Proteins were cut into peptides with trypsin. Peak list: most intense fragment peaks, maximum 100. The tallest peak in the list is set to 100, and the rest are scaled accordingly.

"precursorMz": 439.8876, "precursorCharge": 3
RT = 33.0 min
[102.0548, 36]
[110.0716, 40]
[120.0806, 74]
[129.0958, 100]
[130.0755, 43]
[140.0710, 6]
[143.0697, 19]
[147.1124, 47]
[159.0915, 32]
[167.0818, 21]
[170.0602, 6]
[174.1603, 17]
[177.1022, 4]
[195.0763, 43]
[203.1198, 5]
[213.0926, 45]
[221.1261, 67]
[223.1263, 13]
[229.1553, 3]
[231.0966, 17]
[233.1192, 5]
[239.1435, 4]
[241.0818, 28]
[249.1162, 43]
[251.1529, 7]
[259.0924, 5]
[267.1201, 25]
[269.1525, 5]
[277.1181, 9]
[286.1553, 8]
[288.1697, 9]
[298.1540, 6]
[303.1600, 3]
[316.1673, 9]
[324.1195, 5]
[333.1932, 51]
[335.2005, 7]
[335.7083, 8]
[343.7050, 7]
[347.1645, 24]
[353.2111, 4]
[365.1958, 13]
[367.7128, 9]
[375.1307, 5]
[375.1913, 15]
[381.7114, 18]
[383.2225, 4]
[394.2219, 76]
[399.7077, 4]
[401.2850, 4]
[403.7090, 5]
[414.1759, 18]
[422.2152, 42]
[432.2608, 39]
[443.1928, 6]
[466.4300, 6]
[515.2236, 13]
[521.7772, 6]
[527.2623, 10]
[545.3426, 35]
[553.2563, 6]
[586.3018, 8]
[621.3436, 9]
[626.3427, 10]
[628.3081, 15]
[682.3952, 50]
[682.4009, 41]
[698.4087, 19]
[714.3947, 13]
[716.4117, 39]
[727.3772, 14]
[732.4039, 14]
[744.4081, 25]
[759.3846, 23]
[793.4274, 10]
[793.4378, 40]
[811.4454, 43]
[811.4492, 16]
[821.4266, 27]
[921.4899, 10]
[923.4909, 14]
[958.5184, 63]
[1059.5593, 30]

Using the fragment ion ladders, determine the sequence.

The neutral mass is 1316.641 Da for the 3+ precursor at m/z 439.8876.

Take water plus a proton (19.018) as the start and read the y series from the C-terminus:
y1 147.1124: +128.0946 = K
y2 333.1932: +186.0808 = W
y3 432.2608: +99.0676 = V
y4 545.3426: +113.0818 = L/I
y5 682.4009: +137.0583 = H
y6 811.4454: +129.0445 = E
y7 958.5184: +147.0730 = F
y8 1059.5593: +101.0409 = T
Beyond the last y ion, up to the whole peptide (MH+): 258.09 = a mass that would fit E + E

That gives [258.09 Da]TFEHLVWK; these steps do not settle the rest. Any L could be I.

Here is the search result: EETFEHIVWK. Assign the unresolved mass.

- EE: calculated 258.085, observed 258.09
The whole peptide comes to 1316.640 Da, against 1316.641 measured.

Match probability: 0.99
Peak labels: 102.0548 is a1 | 110.0716 is imm(H) | 120.0806 is imm(F) | 147.1124 is y1 | 159.0915 is imm(W) | 231.0966 is a2 | 241.0818 is b2-H2O | 259.0924 is b2 | 316.1673 is y2-NH3 | 333.1932 is y2 | 414.1759 is int(FEH) | 432.2608 is y3 | 515.2236 is int(TFEH) | 521.7772 is y8-NH3^2 | 527.2623 is int(FEHI) | 545.3426 is y4 | 682.4009 is y5 | 793.4378 is y6-H2O | 811.4454 is y6 | 958.5184 is y7 | 1059.5593 is y8